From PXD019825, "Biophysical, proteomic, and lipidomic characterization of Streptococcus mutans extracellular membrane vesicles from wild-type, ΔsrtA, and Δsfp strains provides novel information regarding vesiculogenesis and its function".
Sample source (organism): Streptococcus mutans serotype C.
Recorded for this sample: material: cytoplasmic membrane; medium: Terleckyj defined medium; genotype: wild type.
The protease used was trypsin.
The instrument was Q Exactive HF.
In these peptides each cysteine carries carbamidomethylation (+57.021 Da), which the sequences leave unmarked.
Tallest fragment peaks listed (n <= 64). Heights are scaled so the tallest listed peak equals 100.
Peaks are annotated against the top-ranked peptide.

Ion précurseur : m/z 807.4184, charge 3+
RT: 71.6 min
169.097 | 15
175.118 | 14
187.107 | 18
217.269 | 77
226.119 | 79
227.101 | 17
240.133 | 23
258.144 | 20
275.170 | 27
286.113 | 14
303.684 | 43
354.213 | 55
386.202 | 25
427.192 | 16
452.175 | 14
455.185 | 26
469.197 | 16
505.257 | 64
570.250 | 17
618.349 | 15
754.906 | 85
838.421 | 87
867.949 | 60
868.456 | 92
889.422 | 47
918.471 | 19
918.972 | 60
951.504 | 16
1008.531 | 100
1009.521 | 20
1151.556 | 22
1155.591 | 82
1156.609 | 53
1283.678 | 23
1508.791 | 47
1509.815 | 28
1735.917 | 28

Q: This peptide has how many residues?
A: It has 22 residues.

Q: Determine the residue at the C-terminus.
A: Lysine, symbol K.

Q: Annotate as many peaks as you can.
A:
b(2)-H2O: 169.097
b(2): 187.107
b(3)-H2O: 226.119
int(PE): 227.101
y(2)-NH3: 258.144
y(2): 275.170
int(GNN): 286.113
int(PQK): 354.213
y(3)-H2O: 386.202
b(5)-NH3: 455.185
y(4): 505.257
y(5): 618.349
y(13)++: 754.906
y(7): 838.421
y(15)++: 867.949
y(15)++ isotope: 868.456
y(16)++: 918.471
y(8): 951.504
y(9): 1008.531
y(10): 1155.591
y(11): 1283.678
y(13): 1508.791

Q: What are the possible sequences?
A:
1) VSGNNLTPEPQKFGIGYITEQK [very strong, 99%]

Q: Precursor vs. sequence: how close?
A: -2.1 ppm, based on a calculated m/z of 807.4201.

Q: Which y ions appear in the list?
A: y2, y4, y5, y7, y8, y9, y10, y11, y13, y15 and y16.